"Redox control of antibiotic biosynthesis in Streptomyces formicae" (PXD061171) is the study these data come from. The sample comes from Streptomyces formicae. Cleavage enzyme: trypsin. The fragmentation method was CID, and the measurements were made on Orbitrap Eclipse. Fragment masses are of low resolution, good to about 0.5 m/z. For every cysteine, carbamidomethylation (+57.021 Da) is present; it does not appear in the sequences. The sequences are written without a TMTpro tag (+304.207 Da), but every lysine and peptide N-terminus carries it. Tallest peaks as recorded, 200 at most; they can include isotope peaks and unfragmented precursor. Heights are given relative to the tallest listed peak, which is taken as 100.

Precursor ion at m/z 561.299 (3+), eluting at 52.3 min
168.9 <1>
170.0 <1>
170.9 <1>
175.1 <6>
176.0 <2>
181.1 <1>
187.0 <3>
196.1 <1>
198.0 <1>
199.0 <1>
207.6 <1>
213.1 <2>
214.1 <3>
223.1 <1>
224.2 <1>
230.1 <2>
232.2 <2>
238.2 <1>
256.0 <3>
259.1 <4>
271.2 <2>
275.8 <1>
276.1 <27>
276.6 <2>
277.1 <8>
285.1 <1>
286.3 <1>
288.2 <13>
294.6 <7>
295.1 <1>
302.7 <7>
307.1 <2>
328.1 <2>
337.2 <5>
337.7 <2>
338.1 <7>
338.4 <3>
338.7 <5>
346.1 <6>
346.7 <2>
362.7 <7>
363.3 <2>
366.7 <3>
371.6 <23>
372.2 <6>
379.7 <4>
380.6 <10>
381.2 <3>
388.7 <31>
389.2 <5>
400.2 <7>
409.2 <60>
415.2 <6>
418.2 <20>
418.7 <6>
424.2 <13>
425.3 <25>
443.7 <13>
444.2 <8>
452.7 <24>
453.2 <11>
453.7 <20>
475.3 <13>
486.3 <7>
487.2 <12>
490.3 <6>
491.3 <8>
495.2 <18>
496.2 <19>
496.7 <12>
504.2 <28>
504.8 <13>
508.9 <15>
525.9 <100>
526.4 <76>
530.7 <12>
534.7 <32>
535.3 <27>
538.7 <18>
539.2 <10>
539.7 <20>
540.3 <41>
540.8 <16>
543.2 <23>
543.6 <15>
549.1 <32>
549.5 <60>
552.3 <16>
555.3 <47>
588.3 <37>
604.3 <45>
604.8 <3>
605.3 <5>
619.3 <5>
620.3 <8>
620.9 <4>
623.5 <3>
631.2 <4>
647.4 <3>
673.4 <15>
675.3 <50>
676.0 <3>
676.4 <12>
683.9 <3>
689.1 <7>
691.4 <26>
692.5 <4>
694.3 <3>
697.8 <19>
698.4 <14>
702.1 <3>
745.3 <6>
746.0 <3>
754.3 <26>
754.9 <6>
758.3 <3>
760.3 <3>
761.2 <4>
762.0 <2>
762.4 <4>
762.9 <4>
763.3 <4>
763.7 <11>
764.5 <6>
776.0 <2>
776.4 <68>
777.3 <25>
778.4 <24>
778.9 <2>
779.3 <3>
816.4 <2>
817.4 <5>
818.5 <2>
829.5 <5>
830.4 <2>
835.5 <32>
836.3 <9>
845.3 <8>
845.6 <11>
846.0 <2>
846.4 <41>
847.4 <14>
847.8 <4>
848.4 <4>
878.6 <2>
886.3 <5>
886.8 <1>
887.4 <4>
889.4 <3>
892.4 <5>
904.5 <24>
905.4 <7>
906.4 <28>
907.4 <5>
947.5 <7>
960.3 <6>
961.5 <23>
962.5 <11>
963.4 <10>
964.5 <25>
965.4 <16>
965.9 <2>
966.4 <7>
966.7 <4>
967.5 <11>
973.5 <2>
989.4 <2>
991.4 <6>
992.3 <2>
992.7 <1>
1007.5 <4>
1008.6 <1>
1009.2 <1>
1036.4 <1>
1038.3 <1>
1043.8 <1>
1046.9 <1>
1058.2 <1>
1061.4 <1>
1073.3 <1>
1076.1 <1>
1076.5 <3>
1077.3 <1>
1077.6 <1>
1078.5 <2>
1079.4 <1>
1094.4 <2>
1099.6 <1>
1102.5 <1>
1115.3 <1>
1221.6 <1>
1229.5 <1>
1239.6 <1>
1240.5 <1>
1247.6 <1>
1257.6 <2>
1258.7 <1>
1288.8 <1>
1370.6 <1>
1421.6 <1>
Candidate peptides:
1. LGESSGATSYHLR [99%]
Mods: only the fixed ones | Monoisotopic mass: 1680.8756 Da | Matched intensity: 42% | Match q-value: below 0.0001 | From protein: Transcriptional regulator, ArsR family (KY5_3076, A0A291Q9I3) | Observed mass: 1680.875 Da
Labelled peaks: [(175.1, "y1 +R"), (288.2, "y2 +L"), (425.3, "y3 +H"), (588.3, "y4 +Y"), (675.3, "y5 +S"), (776.4, "y6 +T"), (388.7, "y6++"), (424.2, "y7++ +A"), (904.5, "y8 +G"), (452.7, "y8++"), (496.2, "y9++ +S"), (540.3, "y10++ +S"), (475.3, "b2 +LG"), (691.4, "b4 +ES"), (835.5, "b6 +SG"), (906.4, "b7 +A"), (1007.5, "b8 +T"), (504.2, "b8++"), (1257.6, "b10 +SY"), (697.8, "b11++ +H"), (754.3, "b12++ +L"), (829.5, "y7-H2O"), (443.7, "y8-H2O++"), (673.4, "b4-H2O"), (409.2, "b6-H2O++"), (495.2, "b8-H2O++"), (1076.5, "b9-H2O"), (538.7, "b9-H2O++"), (620.3, "b10-H2O++"), (418.2, "b6++ or b1"), (604.3, "y11++ or b3"), (555.3, "prec-H2O+++"), (692.5, "b4 isotope"), (777.3, "y6 isotope"), (830.4, "y7-H2O isotope"), (836.3, "b6 isotope"), (905.4, "y8 isotope"), (907.4, "b7 isotope"), (1008.6, "b8 isotope"), (1258.7, "b10 isotope")]